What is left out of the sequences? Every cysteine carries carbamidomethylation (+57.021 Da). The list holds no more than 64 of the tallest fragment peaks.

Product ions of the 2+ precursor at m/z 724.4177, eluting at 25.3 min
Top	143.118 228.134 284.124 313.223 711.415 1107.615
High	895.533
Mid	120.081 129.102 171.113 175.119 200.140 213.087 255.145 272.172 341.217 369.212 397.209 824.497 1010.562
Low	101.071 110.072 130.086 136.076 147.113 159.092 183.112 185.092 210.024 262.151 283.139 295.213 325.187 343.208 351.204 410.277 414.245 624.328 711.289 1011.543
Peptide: LGGIPDALPTVAAPR
Confidence in the match: 99%
Modified residues: none
Elemental formula: C65H110N18O19
Mass error: +1.0 ppm
Intensity explained: 92%
Bond coverage: 11 of 14
From protein: Programmed cell death protein 2-like (PDCD2L, Q9BRP1)
Location: 32-46
Protein's organism: Homo sapiens
Residues whose order the peaks leave open: L1-G2, P9-V11
Annotated peaks:
143.118: a2+
171.113: b2+
175.119: y1+
185.092: PD-CO internal
200.140: a3+
213.087: PD internal
228.134: b3+
255.145: y2-NH3+
272.172: y2+
284.124: PDA internal
313.223: a4+
325.187: GGIP internal
341.217: b4+
343.208: y3+
369.212: PTVA internal
397.209: IPDA internal
414.245: y4+
711.415: y7+
824.497: y8+
895.533: y9+
1010.562: y10+
1107.615: y11+

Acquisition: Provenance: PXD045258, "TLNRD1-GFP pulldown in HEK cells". Sample species: Homo sapiens. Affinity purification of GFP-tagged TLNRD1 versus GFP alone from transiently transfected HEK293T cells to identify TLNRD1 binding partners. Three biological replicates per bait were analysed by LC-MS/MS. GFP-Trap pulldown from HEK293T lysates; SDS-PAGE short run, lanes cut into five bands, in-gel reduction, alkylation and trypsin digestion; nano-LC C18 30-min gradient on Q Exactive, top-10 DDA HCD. The proteins underwent trypsin digestion. Measured on Orbitrap Fusion Lumos (HCD).